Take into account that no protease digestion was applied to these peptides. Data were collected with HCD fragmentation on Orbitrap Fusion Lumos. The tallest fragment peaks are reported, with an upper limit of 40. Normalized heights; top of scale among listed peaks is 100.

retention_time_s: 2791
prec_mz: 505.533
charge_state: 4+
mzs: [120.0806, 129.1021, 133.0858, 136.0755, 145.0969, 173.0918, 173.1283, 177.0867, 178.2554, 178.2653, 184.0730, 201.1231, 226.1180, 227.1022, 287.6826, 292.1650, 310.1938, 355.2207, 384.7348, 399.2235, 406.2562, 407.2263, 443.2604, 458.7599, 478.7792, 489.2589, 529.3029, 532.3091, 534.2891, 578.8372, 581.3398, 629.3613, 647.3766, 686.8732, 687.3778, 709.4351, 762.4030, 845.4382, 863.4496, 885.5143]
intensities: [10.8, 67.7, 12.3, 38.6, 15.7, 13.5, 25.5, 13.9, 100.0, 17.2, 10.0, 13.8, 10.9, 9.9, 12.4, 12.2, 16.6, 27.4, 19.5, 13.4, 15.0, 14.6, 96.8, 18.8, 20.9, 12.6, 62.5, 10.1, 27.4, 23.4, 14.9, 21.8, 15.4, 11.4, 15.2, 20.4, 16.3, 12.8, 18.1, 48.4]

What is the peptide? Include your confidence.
{"YKELLDTVTAPQKNLKSA": "99%"}

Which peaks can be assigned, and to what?
177.0867 [y2] | 532.3091 [y5] | 885.5143 [y8] | 443.2604 [y8++] | 478.7792 [y9++] | 529.3029 [y10++] | 578.8372 [y11++] | 629.3613 [y12++] | 686.8732 [y13++] | 292.1650 [b2] | 534.2891 [b4] | 647.3766 [b5] | 762.4030 [b6] | 863.4496 [b7] | 201.1231 [y4-NH3++] | 845.4382 [b7-H2O] | 145.0969 [int. TA-CO] | 173.0918 [int. TA] | 226.1180 [int. PQ] | 581.3398 [int. PQKNL] | 709.4351 [int. PQKNLK] | 136.0755 [Imm-Y] | 687.3778 [y13++ isotope]

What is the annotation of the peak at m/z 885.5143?
The peak at m/z 885.5143 is assigned to y8, which represents the last 8 residues (PQKNLKSA), charge 1+.